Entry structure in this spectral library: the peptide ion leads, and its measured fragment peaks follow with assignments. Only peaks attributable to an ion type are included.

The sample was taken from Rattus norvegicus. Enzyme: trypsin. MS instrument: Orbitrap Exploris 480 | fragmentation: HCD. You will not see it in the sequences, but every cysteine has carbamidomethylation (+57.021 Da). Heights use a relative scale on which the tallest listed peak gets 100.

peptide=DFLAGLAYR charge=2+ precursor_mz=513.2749
(120.0808,7) [immonium F]
(136.0760,2) [immonium Y]
(175.1189,5) [y1]
(235.1078,58) [a2]
(242.1500,4) [LAG internal]
(263.1030,32) [b2]
(321.1564,5) [y2-NH3]
(376.1870,6) [b3]
(392.1932,2) [y3-NH3]
(409.2178,9) [y3]
(522.3035,8) [y4]
(579.3256,64) [y5]
(633.3406,4) [y6-NH3]
(650.3614,100) [y6]
(746.4218,2) [y7-NH3]
(763.4440,50) [y7]
Estimated confidence: 0.99

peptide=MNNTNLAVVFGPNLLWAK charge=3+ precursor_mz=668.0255
(120.0807,100) [immonium F]
(325.1845,18) [PNL internal]
(404.2303,40) [y3]
(421.2521,27) [y7^2+]
(517.3141,33) [y4]
(575.2247,36) [b5]
(630.3960,20) [y5]
(688.3060,40) [b6]
(742.3239,49) [b7-NH3]
(759.3526,44) [b7]
(858.4083,33) [b8]
(898.5109,95) [y8]
(957.4771,27) [b9]
(1045.5864,62) [y9]
(1086.5239,26) [b10-H2O]
(1144.6613,24) [y10]
Estimated confidence: 0.99

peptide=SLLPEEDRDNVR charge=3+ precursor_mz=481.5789
(173.1281,31) [a2]
(183.1128,7) [b2-H2O]
(201.1235,18) [b2]
(330.1851,4) [y5^2+]
(377.1789,7) [y9^3+]
(388.2295,7) [y3]
(452.2186,7) [y7^2+]
(516.7375,6) [y8^2+]
(556.2589,4) [y9-H2O^2+]
(556.7584,8) [y9-NH3^2+]
(565.2643,100) [y9^2+]
(613.2968,5) [y10-NH3^2+]
(621.8073,40) [y10^2+]
(742.2971,3) [PEEDRD internal]
(886.3995,4) [y7-NH3]
(1015.4520,7) [y8-NH3]
Estimated confidence: 0.99

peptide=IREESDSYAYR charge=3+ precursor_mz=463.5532
(136.0753,34) [immonium Y]
(175.1195,18) [y1]
(207.1128,6) [YA-CO internal]
(235.1081,3) [YA internal]
(253.1653,7) [b2-NH3]
(270.1930,3) [b2]
(321.1571,8) [y2-NH3]
(338.1826,27) [y2]
(392.1914,4) [y3-NH3]
(399.2317,4) [b3]
(409.2191,100) [y3]
(500.2822,7) [a4]
(528.2769,23) [b4]
(572.2819,41) [y4]
(587.3118,6) [a5]
(597.3044,9) [b5-H2O]
(615.3166,14) [b5]
(659.3171,30) [y5]
(730.3359,70) [b6]
(774.3503,4) [y6]
(789.3738,8) [a7]
(799.3575,22) [b7-H2O]
(817.3714,32) [b7]
Estimated confidence: 0.99